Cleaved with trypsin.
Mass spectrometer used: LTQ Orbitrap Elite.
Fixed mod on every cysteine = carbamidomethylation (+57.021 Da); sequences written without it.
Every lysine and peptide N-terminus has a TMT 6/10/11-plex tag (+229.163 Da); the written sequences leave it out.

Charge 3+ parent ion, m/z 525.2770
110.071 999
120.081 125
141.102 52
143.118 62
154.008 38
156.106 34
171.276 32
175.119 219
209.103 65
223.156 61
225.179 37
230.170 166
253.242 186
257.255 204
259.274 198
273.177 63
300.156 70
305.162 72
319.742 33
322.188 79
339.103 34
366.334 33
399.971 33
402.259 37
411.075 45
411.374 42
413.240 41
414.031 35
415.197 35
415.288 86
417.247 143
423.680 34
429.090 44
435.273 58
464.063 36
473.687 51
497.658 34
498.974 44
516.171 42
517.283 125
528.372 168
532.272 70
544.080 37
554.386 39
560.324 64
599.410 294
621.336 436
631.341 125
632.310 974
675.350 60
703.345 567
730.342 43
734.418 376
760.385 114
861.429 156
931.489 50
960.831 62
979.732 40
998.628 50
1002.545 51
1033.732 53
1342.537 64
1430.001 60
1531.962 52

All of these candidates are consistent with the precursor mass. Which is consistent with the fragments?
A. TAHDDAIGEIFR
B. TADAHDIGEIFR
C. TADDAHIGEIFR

Best fit: C

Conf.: 0.99
What each peak is:
175.119 y1
322.188 y2
435.273 y3
621.336 y5
734.418 y6
402.259 b2
517.283 b3
632.310 b4
703.345 b5
305.162 y2-NH3
675.350 a5
209.103 AH internal
300.156 IGE internal
413.240 IGEI internal
110.071 immonium H
120.081 immonium F
230.170 cleaved tag